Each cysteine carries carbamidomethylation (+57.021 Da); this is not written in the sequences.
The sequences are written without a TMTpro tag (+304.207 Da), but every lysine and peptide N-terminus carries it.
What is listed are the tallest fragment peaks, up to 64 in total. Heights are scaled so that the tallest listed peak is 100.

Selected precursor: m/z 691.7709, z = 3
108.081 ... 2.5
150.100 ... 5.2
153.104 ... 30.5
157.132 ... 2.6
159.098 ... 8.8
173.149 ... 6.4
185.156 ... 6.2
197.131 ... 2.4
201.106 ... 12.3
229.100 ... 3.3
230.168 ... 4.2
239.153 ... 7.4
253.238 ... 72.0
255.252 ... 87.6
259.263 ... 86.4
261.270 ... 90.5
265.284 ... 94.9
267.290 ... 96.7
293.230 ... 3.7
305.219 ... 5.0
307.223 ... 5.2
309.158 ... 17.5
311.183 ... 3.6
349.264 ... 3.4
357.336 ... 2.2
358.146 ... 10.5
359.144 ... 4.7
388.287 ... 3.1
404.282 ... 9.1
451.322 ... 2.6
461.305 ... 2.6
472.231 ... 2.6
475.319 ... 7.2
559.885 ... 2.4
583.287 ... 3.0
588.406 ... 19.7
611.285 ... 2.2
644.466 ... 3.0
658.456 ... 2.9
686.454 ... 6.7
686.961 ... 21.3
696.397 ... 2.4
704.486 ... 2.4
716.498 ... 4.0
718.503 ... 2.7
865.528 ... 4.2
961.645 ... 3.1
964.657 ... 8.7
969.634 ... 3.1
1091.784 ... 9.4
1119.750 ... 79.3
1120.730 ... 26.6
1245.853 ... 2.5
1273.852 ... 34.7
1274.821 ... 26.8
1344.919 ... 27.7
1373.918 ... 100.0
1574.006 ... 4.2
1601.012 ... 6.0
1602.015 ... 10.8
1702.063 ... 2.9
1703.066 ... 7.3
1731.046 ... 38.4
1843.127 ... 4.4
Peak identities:
m/z 404.282: b1
m/z 475.319: b2
m/z 588.406: b3
m/z 1273.852: b7
m/z 686.961: b8^2
m/z 1601.012: b10
m/z 865.528: b11^2
m/z 1843.127: b12
m/z 1245.853: a7
m/z 1602.015: b10 M+1
Possible sequences:
#1 VAIVKPGVPMEIVL	75%
#2 none of these	25%
Precursor neutral mass: 2072.291 Da

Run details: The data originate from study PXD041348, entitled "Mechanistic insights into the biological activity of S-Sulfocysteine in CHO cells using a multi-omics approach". Origin (species): Cricetulus griseus. The sample: run type: fraction series; strain: CHO-K1 GS; material: cells; extract: tryptic peptides, high pH reversed-phase fraction; fraction: fraction 4. Digest: trypsin. Instrument = timsTOF Pro.